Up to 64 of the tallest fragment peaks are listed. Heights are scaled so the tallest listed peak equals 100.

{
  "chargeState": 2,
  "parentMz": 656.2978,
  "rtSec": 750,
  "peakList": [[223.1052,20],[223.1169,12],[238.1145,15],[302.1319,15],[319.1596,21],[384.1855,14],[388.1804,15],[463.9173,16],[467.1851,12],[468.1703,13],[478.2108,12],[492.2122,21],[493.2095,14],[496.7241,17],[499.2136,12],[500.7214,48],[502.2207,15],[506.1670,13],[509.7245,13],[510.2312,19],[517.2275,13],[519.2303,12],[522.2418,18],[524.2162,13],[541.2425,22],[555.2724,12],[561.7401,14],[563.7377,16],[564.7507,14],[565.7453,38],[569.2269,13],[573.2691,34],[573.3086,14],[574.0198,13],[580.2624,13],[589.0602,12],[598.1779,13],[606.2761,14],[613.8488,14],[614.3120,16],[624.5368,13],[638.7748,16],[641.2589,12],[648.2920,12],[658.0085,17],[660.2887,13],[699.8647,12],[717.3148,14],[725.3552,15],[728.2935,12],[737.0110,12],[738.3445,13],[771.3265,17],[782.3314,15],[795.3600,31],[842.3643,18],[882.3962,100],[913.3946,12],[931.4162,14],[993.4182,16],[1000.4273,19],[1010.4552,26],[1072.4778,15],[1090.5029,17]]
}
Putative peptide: ETAQSGKDNSAGF
Chance of being right: 99%
Next best: none close
Calculated monoisotopic mass: 1310.5739 Da
Precursor error: +5.5 ppm
Explained intensity: 37%
Bond coverage: 8 of 12
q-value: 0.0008
Measured neutral mass: 1310.581 Da
Identified fragments:
  882.3962 y9
  500.7214 b10-H2O^2
  795.3600 y8
  1010.4552 y10
  541.2425 y11^2
  223.1052 y2
  1000.4273 b10-H2O
  496.7241 y10-H2O^2
  993.4182 y10-NH3
  388.1804 internal TAQS
  302.1319 b3
  931.4162 b9
  564.7507 b12-H2O^2
  738.3445 y7
  509.7245 b10^2
  517.2275 b5
  499.2136 b5-H2O
  913.3946 b9-H2O

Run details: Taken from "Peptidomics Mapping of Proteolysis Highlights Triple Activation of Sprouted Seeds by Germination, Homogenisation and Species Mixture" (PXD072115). Endogenous peptides loaded on EvoTips; EvoSep One 30 samples-per-day method on a C18 Endurance column (15 cm), 44 min gradient; timsTOF Pro positive mode with TIMS and PASEF data-dependent acquisition, m/z 100-1700. Acquired on timsTOF Pro.